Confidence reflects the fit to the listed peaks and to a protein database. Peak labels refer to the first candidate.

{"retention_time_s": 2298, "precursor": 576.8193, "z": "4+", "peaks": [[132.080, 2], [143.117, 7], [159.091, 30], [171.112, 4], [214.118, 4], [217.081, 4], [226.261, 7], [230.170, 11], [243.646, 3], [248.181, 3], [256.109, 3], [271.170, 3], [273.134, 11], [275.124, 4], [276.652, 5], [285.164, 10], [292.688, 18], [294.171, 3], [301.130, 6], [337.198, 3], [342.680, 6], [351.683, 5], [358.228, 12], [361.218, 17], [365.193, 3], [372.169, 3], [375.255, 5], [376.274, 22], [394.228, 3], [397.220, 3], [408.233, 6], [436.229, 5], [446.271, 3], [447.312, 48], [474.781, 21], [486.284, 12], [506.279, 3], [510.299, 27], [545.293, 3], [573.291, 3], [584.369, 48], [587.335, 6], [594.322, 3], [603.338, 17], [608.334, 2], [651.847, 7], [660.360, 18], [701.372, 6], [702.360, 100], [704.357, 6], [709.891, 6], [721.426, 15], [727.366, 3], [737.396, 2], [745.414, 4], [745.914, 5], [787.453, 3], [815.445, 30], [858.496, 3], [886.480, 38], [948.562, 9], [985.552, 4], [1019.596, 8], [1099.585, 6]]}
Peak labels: 702.36: b4, 584.37: y3, 447.31: y2, 886.48: b6, 159.09: imm W, 815.45: b5, 510.30: y8^2+, 376.27: y1, 474.78: y7^2+, 660.36: y10^2+, 292.69: y3^2+, 603.34: y9^2+, 361.22: y4^2+, 721.43: y4, 486.28: b2, 358.23: b1, 230.17: whole tag, 273.13: internal-NW-28, 948.56: y7, 1019.60: y8, 143.12: internal-AV-28, 651.85: y10-17^2+, 709.89: y11^2+, 587.34: b3, 301.13: internal-NW, 1099.59: b8, 745.91: y12^2+ 13C, 214.12: internal-VN, 275.12: internal-HH, 985.55: b7, 217.08: internal-TD, 745.41: y12^2+, 171.11: internal-AV, 446.27: y6^2+, 787.45: a5, 372.17: internal-NWA, 365.19: internal-GGLH
Top hit: (+229.16)-QQTDIAVNWAGGLHHAK(+229.16), 99%
Elemental formula: C97[13C]8H164N28[15N]2O28 | Precursor error: -2.6 ppm | Explained intensity: 84% | Backbone bonds with an ion: 15 of 16 | Protein match: Histone deacetylase 1 (HDAC1, Q13547) | Position in protein: 127-143 | Precursor neutral mass: 2303.248 Da

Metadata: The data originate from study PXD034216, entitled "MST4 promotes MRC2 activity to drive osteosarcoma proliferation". Organism of origin: Homo sapiens. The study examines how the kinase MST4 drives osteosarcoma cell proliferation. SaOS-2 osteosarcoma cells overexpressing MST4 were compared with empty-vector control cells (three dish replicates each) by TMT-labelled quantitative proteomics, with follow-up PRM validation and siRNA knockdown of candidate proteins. Enzyme used for proteolysis: trypsin. Instrument: Orbitrap Fusion, HCD.